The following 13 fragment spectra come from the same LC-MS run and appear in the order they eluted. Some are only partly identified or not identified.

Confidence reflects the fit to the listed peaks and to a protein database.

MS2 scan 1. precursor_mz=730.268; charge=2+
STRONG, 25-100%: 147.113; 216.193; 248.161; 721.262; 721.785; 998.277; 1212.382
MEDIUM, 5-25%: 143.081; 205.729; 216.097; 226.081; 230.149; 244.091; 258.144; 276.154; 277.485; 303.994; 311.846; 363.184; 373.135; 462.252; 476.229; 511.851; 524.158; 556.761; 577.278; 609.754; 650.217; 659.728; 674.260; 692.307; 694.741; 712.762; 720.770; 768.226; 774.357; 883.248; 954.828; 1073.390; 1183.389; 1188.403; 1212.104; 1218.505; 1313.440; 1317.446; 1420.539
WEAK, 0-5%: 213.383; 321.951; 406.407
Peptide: AAEDDEDDDVDTK + a sodium ion in place of a proton (+21.982 Da) (site open) (strong)
Peak assignments:
  143.081 b2
  147.113 y1
  230.149 y2-H2O
  248.161 y2
  363.184 y3
  462.252 y4
  524.158 b5
  577.278 y5
  650.217 y11-H2O²⁺
  692.307 y6
  694.741 y12²⁺
  721.262 prec-H2O²⁺
  768.226 b7
  883.248 b8
  998.277 b9
  1073.390 y9
  1188.403 y10
  1212.382 b11
  1313.440 b12
  1317.446 y11

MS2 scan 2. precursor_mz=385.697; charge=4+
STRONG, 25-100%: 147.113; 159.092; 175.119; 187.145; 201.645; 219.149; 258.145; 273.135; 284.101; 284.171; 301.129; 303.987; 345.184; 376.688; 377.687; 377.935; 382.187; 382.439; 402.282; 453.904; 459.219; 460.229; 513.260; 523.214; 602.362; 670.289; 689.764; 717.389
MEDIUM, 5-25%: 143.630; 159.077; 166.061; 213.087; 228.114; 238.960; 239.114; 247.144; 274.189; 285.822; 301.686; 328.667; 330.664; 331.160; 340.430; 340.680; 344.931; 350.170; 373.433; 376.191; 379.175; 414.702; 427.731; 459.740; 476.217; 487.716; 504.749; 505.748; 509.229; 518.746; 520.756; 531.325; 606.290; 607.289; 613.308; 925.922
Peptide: YHTINGHN(deam)AEVRK (strong)
Peak assignments:
  147.113 y1
  201.645 y3²⁺
  273.135 a2
  301.129 b2
  301.686 y5²⁺
  344.931 y12⁴⁺
  345.184 y12⁴⁺ iso1
  402.282 y3
  427.731 y7²⁺
  504.749 y9-NH3²⁺
  513.260 y9²⁺
  531.325 y4
  602.362 y5
  717.389 y6

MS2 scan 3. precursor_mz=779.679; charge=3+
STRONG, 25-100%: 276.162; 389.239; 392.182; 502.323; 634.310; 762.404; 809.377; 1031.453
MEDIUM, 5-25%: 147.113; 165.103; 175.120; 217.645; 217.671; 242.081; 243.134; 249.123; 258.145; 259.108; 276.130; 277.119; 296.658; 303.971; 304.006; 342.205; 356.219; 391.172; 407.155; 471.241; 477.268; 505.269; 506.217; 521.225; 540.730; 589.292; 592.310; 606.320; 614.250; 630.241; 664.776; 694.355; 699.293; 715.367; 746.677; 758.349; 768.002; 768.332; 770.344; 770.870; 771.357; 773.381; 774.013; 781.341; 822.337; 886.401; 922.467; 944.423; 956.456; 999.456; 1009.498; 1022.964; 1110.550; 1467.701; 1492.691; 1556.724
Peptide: FQSSHH(cam)PSDM(ox)TSLDQYVER (very weak) / FQSSH(cam)HPSDM(ox)TSLDQYVER (very weak)
Localization is not certain.
Peak assignments for the first candidate:
  175.120 y1
  259.108 b2-NH3
  391.172 b6²⁺
  392.182 int(YVE)
  407.155 int(DQY)
  540.730 b9²⁺
  614.250 b10²⁺
  664.776 b11²⁺
  694.355 y5
  758.349 prec-CH4SO³⁺
  770.344 y13-NH3²⁺
  774.013 prec-NH3³⁺
  781.341 b6
  809.377 y6
  822.337 b14²⁺
  922.467 y7
  944.423 y15²⁺
  999.456 y17-CH4SO²⁺
  1009.498 y8
  1031.453 y17²⁺
  1110.550 y9
  1492.691 y13-CH4SO

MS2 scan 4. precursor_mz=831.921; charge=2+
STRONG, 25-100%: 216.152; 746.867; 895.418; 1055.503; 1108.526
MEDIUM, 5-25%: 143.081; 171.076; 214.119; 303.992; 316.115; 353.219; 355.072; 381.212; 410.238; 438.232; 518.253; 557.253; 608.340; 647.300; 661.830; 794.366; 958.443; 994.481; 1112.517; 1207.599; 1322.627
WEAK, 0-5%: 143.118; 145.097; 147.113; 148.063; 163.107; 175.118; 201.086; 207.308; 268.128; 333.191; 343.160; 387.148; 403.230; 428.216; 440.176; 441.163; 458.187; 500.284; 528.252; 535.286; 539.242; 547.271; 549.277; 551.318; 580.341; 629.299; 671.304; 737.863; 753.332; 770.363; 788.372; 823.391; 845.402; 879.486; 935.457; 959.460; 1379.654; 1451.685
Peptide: GLP(ox)GPLGPP(ox)GPSGP(ox)TGEK (moderate)
Peak assignments:
  143.081 int(P(ox)G-CO)
  143.118 a2
  147.113 y1
  171.076 int(P(ox)G)
  268.128 int(P(ox)GP)
  381.212 int(LP(ox)GP)
  410.238 a5
  438.232 b5
  528.252 y11²⁺
  535.286 int(P(ox)GPLGP)
  547.271 y5
  551.318 b6
  580.341 a7
  608.340 b7
  661.830 y14²⁺
  737.863 y16-H2O²⁺
  746.867 y16²⁺
  770.363 y8-H2O
  788.372 y8
  823.391 prec-NH3²⁺
  845.402 y9
  958.443 y10
  1055.503 y11
  1112.517 y12
  1207.599 y13-H2O
  1379.654 y15

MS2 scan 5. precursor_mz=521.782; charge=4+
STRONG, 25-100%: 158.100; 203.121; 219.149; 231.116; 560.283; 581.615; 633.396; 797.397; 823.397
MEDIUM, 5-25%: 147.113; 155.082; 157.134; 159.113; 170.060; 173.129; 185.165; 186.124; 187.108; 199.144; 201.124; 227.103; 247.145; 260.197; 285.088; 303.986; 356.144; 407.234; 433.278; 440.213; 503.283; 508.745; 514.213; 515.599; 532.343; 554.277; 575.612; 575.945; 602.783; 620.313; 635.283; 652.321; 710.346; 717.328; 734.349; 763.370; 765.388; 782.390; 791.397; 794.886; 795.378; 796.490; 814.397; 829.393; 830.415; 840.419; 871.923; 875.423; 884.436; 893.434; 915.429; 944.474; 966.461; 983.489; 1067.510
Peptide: VSLDVNHFAPEELTVK(cam)TK (very weak)
Peak assignments:
  147.113 y1
  159.113 a2
  187.108 b2
  433.278 y3
  532.343 y4
  633.396 y5
  765.388 b7
  966.461 b9-NH3
  983.489 b9

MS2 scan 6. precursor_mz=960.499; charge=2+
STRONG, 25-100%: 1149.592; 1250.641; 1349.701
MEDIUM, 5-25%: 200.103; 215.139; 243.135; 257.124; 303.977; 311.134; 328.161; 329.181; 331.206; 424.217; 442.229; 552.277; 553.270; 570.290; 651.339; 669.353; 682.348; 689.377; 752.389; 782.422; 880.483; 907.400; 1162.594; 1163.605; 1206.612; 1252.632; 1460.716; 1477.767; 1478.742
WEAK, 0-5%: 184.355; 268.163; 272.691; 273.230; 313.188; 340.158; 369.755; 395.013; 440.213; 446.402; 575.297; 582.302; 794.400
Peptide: ELAQQVTPGDVVSTYGVR at M+1 (strong)
Peak assignments:
  200.103 int(AQ)
  215.139 a2
  243.135 b2
  257.124 int(QQ)
  313.188 int(LAQ)
  328.161 int(AQQ)
  329.181 int(QVT)
  331.206 y3
  424.217 b4-H2O
  442.229 b4
  552.277 b5-H2O
  553.270 b5-NH3
  570.290 b5
  575.297 y11²⁺
  651.339 b6-H2O
  669.353 b6
  682.348 y6
  752.389 b7-H2O
  794.400 y15-H2O²⁺
  880.483 y8
  1149.592 y11
  1250.641 y12
  1349.701 y13
  1460.716 y14-NH3
  1477.767 y14

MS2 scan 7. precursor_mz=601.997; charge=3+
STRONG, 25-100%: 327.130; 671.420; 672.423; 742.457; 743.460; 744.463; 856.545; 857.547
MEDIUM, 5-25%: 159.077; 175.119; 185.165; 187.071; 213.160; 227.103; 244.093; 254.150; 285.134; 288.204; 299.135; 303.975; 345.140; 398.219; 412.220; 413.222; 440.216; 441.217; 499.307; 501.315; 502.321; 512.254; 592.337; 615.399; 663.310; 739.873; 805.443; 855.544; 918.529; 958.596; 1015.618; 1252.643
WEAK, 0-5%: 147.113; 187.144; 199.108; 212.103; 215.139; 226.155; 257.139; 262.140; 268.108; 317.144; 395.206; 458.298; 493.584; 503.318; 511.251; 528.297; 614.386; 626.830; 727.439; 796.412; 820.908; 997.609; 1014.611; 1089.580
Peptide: VLLPEYGGTK(cm)VVLDDK (very weak)
Peak assignments:
  147.113 y1
  185.165 a2
  213.160 b2
  262.140 y2
  493.584 y13³⁺
  626.830 y11²⁺
  739.873 y13²⁺
  796.412 y14²⁺
  1089.580 y10
  1252.643 y11

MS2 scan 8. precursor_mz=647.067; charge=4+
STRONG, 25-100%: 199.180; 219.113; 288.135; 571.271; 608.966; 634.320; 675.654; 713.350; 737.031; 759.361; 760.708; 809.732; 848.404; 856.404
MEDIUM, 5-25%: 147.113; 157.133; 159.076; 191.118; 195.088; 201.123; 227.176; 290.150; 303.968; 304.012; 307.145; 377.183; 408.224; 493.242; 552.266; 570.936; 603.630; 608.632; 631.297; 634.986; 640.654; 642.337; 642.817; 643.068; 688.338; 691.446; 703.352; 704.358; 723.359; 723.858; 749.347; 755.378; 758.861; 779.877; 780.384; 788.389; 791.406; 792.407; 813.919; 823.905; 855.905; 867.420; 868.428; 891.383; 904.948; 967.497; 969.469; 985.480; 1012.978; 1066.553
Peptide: GTFAALSELHC(cam)DK(cam)LHVDPENFK (moderate)
Peak assignments:
  147.113 y1
  159.076 b2
  191.118 int(FA-CO)
  201.123 int(LS)
  219.113 int(FA)
  288.135 b3-H2O
  290.150 int(FAA)
  377.183 b4
  408.224 y3
  493.242 y8²⁺
  603.630 y14³⁺
  634.320 y5
  642.337 y10²⁺
  642.817 prec-NH3⁴⁺
  643.068 prec-NH3⁴⁺ iso1
  675.654 y16³⁺
  713.350 y17³⁺
  737.031 y18³⁺
  749.347 y6
  759.361 b8-H2O
  760.708 y19³⁺
  779.877 y12²⁺
  780.384 y12²⁺ iso1
  809.732 y20³⁺
  904.948 y14²⁺
  969.469 y15²⁺
  985.480 y8
  1012.978 y16²⁺

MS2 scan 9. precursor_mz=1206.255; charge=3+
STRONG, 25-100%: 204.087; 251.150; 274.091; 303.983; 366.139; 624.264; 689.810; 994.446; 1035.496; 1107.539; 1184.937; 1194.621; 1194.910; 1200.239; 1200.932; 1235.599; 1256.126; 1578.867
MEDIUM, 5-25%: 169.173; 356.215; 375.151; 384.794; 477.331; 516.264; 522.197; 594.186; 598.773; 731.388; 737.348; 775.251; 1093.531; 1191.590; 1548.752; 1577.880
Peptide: LHDEEIQELQAQIQEQHVQIDM(ox)DVSKPDLTA (strong)
Peak assignments:
  251.150 b2
  516.264 y5
  624.264 b5
  731.388 y7
  737.348 b6
  994.446 b8
  1035.496 b17²⁺
  1107.539 b9
  1191.590 y21²⁺
  1200.239 prec-H2O³⁺
  1235.599 b10

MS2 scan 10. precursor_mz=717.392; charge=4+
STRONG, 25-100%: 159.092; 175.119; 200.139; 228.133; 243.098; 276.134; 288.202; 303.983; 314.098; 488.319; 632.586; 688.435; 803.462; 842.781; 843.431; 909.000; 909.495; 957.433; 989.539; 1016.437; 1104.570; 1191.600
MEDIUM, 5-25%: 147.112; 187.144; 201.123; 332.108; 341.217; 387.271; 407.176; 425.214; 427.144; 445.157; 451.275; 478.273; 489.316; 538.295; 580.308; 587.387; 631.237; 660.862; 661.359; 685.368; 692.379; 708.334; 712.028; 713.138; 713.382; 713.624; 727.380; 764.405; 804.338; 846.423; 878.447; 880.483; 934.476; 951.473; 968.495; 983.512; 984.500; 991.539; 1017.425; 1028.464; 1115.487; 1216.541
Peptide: NLLHVTDTGVGMTREELVK(cam)NLGTIAK (very weak)
Peak assignments:
  147.112 y1
  200.139 a2
  201.123 y2-NH3
  228.133 b2
  341.217 b3
  451.275 y8²⁺
  478.273 b4
  661.359 b6-NH3
  713.138 prec-NH3⁴⁺
  713.382 prec-NH3⁴⁺ iso1
  842.781 y23³⁺
  880.483 y15²⁺
  909.000 y16²⁺
  909.495 y16²⁺ iso1
  951.473 b9
  983.512 b18²⁺

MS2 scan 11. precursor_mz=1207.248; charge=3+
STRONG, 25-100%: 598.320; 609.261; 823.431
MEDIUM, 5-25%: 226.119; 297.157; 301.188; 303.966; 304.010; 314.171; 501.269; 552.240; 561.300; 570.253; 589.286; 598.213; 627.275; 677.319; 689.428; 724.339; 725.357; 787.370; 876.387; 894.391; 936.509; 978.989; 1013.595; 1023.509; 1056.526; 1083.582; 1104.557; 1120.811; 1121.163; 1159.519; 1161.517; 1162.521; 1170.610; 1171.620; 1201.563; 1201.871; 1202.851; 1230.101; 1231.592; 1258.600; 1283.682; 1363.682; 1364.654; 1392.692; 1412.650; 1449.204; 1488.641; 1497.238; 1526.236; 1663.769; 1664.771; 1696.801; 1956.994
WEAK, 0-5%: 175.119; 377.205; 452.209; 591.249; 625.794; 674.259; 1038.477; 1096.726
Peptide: TGDAGPAGPP(ox)GPP(ox)GPPGPPGPPSGGYDLSFLPQPPQEK (very weak)
Peak assignments:
  226.119 int(PQ)
  297.157 int(AGPA)
  501.269 y4
  552.240 b7-H2O
  570.253 b7
  598.320 y5
  609.261 b8-H2O
  627.275 b8
  724.339 b9
  823.431 y7
  876.387 b11-H2O
  894.391 b11
  936.509 y8
  978.989 y18²⁺
  1083.582 y9
  1104.557 y21²⁺
  1161.517 b14
  1162.521 b14 iso1
  1170.610 y10
  1171.620 y10 iso1
  1201.563 prec-NH3³⁺
  1230.101 y24²⁺
  1283.682 y11
  1363.682 y27²⁺
  1412.650 b17
  1497.238 y30²⁺
  1663.769 b20
  1664.771 b20 iso1
  1956.994 y18

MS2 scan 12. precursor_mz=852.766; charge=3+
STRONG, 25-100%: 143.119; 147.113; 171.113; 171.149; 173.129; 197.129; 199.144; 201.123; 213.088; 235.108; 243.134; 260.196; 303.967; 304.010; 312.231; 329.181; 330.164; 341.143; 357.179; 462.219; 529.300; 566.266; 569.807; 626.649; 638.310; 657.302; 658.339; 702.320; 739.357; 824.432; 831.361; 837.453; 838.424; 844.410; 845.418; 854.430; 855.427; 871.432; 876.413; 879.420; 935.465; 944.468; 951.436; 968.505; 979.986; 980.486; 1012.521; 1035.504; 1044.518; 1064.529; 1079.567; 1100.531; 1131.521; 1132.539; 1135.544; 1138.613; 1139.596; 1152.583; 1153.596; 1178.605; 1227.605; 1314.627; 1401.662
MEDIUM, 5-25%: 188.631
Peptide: IGGEIQAPDLDISSPGINVEGPDIK + a sodium ion in place of a proton (+21.982 Da) (site open) (weak)
Peak assignments:
  143.119 a2
  147.113 y1
  171.113 b2
  260.196 y2
  329.181 a4
  357.179 b4
  529.300 y5
  569.807 y11²⁺
  658.339 y6
  838.424 y16²⁺
  854.430 y8-NH3
  935.465 y18-H2O²⁺
  944.468 y18²⁺
  979.986 y19²⁺
  980.486 y19²⁺ iso1
  1035.504 y20-NH3²⁺
  1131.521 b11
  1138.613 y11
  1227.605 b12-NH3
  1314.627 b13-NH3
  1401.662 b14-NH3

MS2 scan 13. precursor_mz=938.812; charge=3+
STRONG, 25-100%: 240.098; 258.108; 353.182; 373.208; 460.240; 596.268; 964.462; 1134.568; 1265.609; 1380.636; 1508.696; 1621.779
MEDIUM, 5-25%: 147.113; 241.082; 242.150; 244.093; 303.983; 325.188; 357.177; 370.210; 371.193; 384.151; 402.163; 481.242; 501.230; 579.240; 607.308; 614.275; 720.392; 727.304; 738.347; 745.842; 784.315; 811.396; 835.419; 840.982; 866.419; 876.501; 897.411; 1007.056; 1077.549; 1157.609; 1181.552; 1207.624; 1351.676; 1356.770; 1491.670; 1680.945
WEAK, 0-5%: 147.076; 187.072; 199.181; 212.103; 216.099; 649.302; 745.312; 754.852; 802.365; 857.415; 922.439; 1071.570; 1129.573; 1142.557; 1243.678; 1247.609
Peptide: DATNVGDEGGFAPNILENK(cam)EALELLK (very weak)
Peak assignments:
  147.113 y1
  187.072 b2
  384.151 b4-H2O
  402.163 b4
  501.230 b5
  784.315 b8-H2O
  840.982 y14²⁺
  876.501 y15²⁺
  1007.056 y18²⁺
  1071.570 y19²⁺
  1157.609 y21²⁺
  1243.678 y10
  1356.770 y11
  1680.945 y14

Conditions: The sample was taken from Bos taurus. The sample: material: testes parenchyma. The proteins were cleaved with trypsin. MS instrument: Q Exactive | fragmentation: HCD.